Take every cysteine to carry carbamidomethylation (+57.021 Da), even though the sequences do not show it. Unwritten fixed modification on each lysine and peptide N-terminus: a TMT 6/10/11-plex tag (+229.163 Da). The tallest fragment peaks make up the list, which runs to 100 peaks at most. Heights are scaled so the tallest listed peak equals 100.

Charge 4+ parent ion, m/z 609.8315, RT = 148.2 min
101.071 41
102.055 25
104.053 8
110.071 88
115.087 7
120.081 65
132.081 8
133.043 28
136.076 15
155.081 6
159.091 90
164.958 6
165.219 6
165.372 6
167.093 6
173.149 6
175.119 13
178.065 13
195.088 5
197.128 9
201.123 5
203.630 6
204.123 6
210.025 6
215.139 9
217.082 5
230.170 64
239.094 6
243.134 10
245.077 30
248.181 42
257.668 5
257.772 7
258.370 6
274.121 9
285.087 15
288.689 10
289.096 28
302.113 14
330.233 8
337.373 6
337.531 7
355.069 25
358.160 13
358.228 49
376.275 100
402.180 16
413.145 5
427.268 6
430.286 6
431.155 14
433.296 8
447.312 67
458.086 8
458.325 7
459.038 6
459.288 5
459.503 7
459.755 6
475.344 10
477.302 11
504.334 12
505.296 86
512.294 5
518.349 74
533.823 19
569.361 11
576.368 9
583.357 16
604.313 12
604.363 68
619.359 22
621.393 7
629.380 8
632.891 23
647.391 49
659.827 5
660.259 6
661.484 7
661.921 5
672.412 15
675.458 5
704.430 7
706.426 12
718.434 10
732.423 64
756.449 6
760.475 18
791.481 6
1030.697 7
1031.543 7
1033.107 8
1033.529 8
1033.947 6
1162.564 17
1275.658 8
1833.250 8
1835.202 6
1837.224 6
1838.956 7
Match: QFVQWDELLCQLEAAK, almost certain, 99%
PTMs: only the fixed ones; Theoretical neutral mass: 2435.2925 Da; Matched intensity: 63%; Protein: Dynactin subunit 3 (Dctn3, Q9Z0Y1); Location: 164-179; Taxon: Mus musculus; Order not fixed by the main ion series: W5-D6, L9-Q11
Peak identities: 101.071: immonium Q; 102.055: immonium E; 120.081: immonium F; 133.043: immonium C(cam); 159.091: immonium W; 215.139: internal EL-CO; 217.082: internal DE-CO; 230.170: tag ion; 243.134: internal EL; 245.077: internal DE; 274.121: internal LC; 289.096: internal CQ; 302.113: internal WD; 330.233: a1+; 358.160: internal DEL; 358.228: b1+; 376.275: y1+; 402.180: internal LCQ; 413.145: internal WDE-H2O; 430.286: y2-NH3+; 431.155: internal WDE; 447.312: y2+; 477.302: a2+; 505.296: b2+; 518.349: y3+; 576.368: a3+; 604.363: b3+; 629.380: y4-H2O+; 647.391: y4+; 704.430: a4+; 732.423: b4+; 760.475: y5+; 1031.543: y7-NH3+; 1033.529: b6+; 1162.564: b7+; 1275.658: b8+

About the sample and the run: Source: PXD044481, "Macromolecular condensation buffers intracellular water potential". The analysed material came from Mus musculus. Recorded for this sample: material: primary lung fibroblasts; tmt channels: control, hypoosmotic, hyperosmotic, low temperature, high temperature (duplicates) mixed in one run. The digest was prepared with trypsin. Instrument: Q Exactive; fragmentation: HCD.